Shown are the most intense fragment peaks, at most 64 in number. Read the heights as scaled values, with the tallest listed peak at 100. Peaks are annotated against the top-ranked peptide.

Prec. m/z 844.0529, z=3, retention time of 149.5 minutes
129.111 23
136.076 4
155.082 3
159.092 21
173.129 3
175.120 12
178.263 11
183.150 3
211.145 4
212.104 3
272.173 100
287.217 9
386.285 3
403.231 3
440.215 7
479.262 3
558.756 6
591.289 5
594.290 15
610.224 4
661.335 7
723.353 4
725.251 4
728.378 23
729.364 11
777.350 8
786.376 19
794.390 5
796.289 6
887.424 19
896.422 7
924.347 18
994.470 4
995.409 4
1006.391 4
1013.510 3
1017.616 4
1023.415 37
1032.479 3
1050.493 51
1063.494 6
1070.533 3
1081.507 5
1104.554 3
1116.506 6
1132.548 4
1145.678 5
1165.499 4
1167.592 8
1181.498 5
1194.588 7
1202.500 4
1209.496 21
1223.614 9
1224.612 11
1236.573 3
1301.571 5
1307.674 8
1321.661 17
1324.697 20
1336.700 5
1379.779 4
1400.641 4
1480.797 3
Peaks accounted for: 175.120 is y1+ +R; 272.173 is y2+ +P; 728.378 is y6+; 1013.510 is y9+ +GLD; 1070.533 is y10+ +G; 1167.592 is y11+ +P; 1224.612 is y12+ +G; 1321.661 is y13+ +P; 661.335 is y13++; 610.224 is b6+; 725.251 is b7+ +D; 796.289 is b8+ +A; 924.347 is b9+ +Q; 1023.415 is b10+ +V; 1209.496 is b11+ +W; 1006.391 is b10-NH3+; 1181.498 is a11+; 155.082 is internal-PG; 212.104 is internal-GPG; 440.215 is internal-PGGLD; 479.262 is internal-PGPGGL; 159.092 is Imm-W
Potential peptides:
  GDDNAHDAQVWPGPGGLDPMLDPR: almost certain
Chemical formula: C108H160N32O37S | Theoretical neutral mass: 2529.1343 Da | Precursor error: +1.0 ppm | Matched intensity: 49% | Bonds covered: 13 of 23 | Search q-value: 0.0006 | Measured neutral mass: 2529.137 Da | Order not fixed by the main ion series: G1-H6, G16-D18, P19-D22

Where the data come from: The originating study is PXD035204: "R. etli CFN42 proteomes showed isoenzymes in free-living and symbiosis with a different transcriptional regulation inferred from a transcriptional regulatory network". The material is from Rhizobium etli CFN 42. enzyme=trypsin. Mass spectrometer LTQ, fragmentation HCD.